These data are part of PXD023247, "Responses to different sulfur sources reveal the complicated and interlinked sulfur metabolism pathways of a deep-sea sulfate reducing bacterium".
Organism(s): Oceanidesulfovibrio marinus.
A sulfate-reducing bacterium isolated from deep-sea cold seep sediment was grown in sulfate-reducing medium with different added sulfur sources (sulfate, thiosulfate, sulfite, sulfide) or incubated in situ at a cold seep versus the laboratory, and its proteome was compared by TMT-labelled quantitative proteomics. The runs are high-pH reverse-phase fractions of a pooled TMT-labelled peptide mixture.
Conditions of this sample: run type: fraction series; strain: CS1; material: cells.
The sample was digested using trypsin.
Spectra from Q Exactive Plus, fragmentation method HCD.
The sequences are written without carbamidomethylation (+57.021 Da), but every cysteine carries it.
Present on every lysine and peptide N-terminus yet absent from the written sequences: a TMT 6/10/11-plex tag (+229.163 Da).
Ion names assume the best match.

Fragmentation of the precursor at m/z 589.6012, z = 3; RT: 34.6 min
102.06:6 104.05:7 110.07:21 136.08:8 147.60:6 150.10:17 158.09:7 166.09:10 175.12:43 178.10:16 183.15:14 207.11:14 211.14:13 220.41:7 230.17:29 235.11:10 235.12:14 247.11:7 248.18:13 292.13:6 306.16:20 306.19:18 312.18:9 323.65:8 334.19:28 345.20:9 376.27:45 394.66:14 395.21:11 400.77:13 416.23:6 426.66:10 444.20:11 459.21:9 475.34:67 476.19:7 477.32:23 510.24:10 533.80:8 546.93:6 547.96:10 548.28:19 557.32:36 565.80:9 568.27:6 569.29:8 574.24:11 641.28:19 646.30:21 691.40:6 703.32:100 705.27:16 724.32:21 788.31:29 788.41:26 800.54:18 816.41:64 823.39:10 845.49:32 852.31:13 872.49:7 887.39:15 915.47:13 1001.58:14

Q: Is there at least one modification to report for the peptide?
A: Yes. What should be reported: oxidation on M7 and oxidation on M10.

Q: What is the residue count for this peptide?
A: The peptide has 12 residues.

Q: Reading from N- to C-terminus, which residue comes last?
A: The residue is arginine (R).

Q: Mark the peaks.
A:
104.05 imm. M
110.07 imm. H
158.09 y1-NH3
175.12 y1
230.17 tag ion
312.18 y2
345.20 b1
394.66 y6-CH4SO(2+)
395.21 y3-CH4SO
426.66 y6(2+)
444.20 y7-CH4SO(2+)
459.21 y3
476.19 y7(2+)
510.24 y4-CH4SO
568.27 prec-CH4SO(3+)
574.24 y4
641.28 y5-CH4SO
646.30 b3
703.32 b4
705.27 y5
788.31 y6-CH4SO
788.41 a5
816.41 b5
852.31 y6
887.39 y7-CH4SO
915.47 b6

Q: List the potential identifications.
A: DWDGIVM[+15.9949]MDM[+15.9949]HR, 90%; else DWDGIVMM[+15.9949]DM[+15.9949]HR, 5%
The peaks do not settle the modification site.

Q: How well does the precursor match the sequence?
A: Since the calculated m/z is 589.6002, the error works out to +1.6 ppm.

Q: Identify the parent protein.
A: 4Fe-4S dicluster domain-containing protein (E8L03_20395, A0ABX6NLN1), residues 149 to 160; the same sequence is also encoded elsewhere (other genes: 1).

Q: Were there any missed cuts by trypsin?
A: Missed cleavages: none.